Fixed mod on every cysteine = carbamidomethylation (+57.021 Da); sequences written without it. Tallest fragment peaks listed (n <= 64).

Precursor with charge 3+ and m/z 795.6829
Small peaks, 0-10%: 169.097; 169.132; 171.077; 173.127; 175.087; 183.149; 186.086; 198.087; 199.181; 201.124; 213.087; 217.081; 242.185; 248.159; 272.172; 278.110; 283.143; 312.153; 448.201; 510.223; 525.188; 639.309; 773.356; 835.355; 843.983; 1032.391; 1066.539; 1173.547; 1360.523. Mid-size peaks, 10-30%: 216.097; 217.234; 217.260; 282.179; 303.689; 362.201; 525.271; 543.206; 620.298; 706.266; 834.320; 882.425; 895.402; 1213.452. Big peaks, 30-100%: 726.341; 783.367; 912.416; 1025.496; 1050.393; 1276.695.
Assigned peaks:
* 912.416 = y7
* 726.341 = y6
* 1050.393 = b9
* 1025.496 = y8
* 706.266 = b6
* 834.320 = b7
* 1213.452 = b10
* 362.201 = y3
* 543.206 = b5
* 216.097 = internal SQ
* 525.271 = y4
* 895.402 = y7-NH3
* 1360.523 = b11
* 639.309 = y5
* 213.087 = b2
* 248.159 = y2
* 1032.391 = b9-H2O
* 278.110 = internal NY
* 525.188 = b5-H2O
* 198.087 = internal SQ-H2O
* 217.081 = internal TD
* 448.201 = y7-NH3^2
Possible sequences:
1. DPDSQYQTDYFIWSNYNTK	99%
PTMs: none
Formula: C108H145N25O37
Error: +1.5 ppm
Intensity explained: 58%
Bond coverage: 13 of 18
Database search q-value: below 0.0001
Source protein: ORF7 protein (ORF7, O82879)
Protein positions: 705-723
Observed mass: 2384.027 Da
Residues the ladder does not order: D1-P2, D3-Q5, T8-D9, T18-K19

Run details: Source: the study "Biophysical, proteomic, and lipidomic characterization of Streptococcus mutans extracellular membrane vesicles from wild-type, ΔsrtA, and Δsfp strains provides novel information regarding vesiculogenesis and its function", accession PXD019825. Material from Streptococcus mutans serotype C was analysed. Sample conditions: material: cytoplasmic membrane; medium: Terleckyj defined medium; genotype: wild type. Cleaved with trypsin. The instrument in this experiment was Q Exactive HF.